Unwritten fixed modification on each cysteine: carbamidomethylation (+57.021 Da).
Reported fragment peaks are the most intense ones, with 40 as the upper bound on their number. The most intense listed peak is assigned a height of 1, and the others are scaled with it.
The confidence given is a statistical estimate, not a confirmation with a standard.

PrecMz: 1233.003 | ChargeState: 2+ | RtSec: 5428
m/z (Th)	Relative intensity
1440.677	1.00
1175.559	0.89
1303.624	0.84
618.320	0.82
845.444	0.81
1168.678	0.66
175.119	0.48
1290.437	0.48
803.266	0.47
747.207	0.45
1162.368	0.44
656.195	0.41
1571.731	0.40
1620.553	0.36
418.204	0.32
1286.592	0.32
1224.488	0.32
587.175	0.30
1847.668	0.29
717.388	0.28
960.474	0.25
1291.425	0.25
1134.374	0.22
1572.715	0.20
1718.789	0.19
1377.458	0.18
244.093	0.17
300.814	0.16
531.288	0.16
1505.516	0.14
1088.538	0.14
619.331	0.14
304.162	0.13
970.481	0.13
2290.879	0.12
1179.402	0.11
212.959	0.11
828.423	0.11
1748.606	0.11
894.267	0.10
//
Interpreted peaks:
  175.12 y1
  304.16 y2
  418.20 y3
  531.29 y4
  618.32 y5
  717.39 y6
  845.44 y7
  960.47 y8
  1088.54 y9
  1175.56 y10
  1303.62 y11
  1440.68 y12
  1571.73 y13
  1718.79 y14
  587.18 b5
  747.21 b6
  894.27 b7
  1162.37 b9
  1290.44 b10
  1377.46 b11
  1505.52 b12
  1620.55 b13
  1748.61 b14
  1847.67 b15
  2290.88 b19
  828.42 y7-NH3
  1286.59 y11-NH3
  1134.37 a9
  1224.49 p-NH3++
  244.09 internal-QD
Best hit: CAEEN(-nh3)CFMHQSQDQVSLNER
How sure: 0.70

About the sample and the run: The sample is from Rattus norvegicus. Recorded for this sample: strain: Sprague-Dawley; material: liver; treatment: disulfiram; dose: 100 mg/kg body weight; medium: standard diet; time: 12 weeks. Protein digestion was performed with trypsin. Instrument: Q Exactive (fragmentation by HCD).